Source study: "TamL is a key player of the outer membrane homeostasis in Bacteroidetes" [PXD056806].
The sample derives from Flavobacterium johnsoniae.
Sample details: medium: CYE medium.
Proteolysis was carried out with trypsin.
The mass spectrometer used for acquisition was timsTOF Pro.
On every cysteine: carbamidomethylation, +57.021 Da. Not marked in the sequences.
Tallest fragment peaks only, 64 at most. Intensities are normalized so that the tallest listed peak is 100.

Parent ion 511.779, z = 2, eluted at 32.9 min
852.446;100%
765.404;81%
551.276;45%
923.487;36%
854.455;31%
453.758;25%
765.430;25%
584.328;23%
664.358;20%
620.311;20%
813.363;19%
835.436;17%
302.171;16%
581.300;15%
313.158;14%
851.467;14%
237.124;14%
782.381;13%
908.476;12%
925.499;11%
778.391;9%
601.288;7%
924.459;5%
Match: VASTIFEQK
Match probability: 0.99
Modifications: none | Elemental formula: C46H75N11O15 | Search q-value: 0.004 | Neutral mass: 1021.543 Da | Cleavage: one end was not made by the enzyme
Labelled peaks:
852.446;100% unknown
765.404;81% y6+
551.276;45% y4+
923.487;36% unknown
854.455;31% unknown
453.758;25% unknown
765.430;25% unknown
584.328;23% unknown
664.358;20% y5+
620.311;20% unknown
813.363;19% unknown
835.436;17% unknown
302.171;16% unknown
581.300;15% unknown
313.158;14% unknown
851.467;14% unknown
237.124;14% unknown
782.381;13% unknown
908.476;12% unknown
925.499;11% unknown
778.391;9% unknown
601.288;7% unknown
924.459;5% unknown